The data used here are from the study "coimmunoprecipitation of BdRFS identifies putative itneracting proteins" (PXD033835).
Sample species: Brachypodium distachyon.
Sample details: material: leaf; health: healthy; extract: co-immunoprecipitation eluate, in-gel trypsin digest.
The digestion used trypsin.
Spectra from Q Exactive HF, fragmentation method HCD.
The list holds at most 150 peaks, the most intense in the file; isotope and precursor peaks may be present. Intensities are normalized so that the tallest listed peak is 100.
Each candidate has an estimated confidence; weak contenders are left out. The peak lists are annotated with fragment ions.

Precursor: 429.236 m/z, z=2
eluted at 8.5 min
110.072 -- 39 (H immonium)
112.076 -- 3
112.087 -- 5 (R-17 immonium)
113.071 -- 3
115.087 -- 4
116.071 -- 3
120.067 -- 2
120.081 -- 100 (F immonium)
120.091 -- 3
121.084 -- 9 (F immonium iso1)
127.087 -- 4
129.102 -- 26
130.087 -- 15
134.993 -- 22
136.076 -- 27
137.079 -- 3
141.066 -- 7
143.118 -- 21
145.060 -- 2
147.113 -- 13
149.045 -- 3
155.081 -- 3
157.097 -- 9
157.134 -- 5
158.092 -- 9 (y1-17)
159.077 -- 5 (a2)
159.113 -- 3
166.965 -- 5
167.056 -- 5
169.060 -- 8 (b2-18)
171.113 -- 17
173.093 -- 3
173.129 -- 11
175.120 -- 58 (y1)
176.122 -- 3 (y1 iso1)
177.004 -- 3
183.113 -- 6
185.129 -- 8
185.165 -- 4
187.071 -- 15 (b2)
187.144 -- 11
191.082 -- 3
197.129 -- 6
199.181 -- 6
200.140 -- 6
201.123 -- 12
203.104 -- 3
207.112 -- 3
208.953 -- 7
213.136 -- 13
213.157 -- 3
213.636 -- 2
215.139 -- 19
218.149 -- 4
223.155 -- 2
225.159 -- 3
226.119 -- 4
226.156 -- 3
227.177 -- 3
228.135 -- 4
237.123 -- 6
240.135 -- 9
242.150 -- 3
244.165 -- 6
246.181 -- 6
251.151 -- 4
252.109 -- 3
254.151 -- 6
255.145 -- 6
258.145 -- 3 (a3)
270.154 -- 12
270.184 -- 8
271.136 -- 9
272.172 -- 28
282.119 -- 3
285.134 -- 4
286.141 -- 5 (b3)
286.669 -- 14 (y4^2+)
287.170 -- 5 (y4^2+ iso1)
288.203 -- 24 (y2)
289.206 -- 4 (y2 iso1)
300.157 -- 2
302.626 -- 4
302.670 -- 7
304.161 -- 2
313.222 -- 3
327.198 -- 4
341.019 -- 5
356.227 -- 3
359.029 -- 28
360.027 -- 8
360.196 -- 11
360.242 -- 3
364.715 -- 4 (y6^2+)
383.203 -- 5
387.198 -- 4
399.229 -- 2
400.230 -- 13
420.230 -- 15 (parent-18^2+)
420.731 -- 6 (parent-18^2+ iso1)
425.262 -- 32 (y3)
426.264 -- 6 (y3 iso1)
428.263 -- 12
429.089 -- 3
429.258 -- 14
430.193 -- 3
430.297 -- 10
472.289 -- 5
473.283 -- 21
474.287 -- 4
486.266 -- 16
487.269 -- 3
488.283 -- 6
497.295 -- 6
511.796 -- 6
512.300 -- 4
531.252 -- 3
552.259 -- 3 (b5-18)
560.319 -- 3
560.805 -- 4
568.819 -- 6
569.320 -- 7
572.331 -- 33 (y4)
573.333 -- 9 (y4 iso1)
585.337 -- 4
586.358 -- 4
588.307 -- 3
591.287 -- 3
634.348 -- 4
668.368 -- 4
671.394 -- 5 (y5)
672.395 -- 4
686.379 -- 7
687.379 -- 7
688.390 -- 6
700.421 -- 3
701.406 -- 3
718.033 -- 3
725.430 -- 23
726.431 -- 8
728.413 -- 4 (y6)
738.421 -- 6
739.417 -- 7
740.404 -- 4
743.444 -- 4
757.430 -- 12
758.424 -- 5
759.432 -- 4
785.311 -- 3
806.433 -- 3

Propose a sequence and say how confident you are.
EGVFHLR, almost certain, 99%

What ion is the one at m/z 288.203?
That peak, m/z 288.203, is y2: the last 2 residues (LR), charge 1+.

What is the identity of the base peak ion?
For m/z 120.081, the assignment is F immonium: the immonium ion of phenylalanine.

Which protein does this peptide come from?
Alanine aminotransferase 2 (BRADI_1g59220v3, A0A2K2DSF5), residues 438 to 444 (not unique: other genes encoding it, 1).

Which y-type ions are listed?
y1, y2, y3, y4, y5 and y6.